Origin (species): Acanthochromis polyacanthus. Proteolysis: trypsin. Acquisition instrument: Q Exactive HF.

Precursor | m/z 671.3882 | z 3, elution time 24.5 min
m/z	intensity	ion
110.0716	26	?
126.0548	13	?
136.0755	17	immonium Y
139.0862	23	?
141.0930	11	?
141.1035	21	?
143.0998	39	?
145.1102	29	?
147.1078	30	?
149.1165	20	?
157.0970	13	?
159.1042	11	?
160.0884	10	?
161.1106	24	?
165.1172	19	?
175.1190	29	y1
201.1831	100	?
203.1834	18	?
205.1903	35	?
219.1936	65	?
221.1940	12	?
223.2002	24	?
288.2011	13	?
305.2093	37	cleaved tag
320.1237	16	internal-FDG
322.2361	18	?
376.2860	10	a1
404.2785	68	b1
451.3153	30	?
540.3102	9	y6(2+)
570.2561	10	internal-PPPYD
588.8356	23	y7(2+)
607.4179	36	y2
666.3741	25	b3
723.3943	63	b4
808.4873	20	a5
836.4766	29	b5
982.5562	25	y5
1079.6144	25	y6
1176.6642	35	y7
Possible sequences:
* [iTRAQ8plex]-VFDGIPPPYDK[iTRAQ8plex]R (0.99)
Mods: an iTRAQ 8-plex tag on the N-terminus and an iTRAQ 8-plex tag on K11 | Theoretical neutral mass: 2011.1352 Da | Share of listed intensity explained: 44% | Backbone bonds with an ion: 8 of 11 | Residues the ladder does not order: F2-D3, P8-D10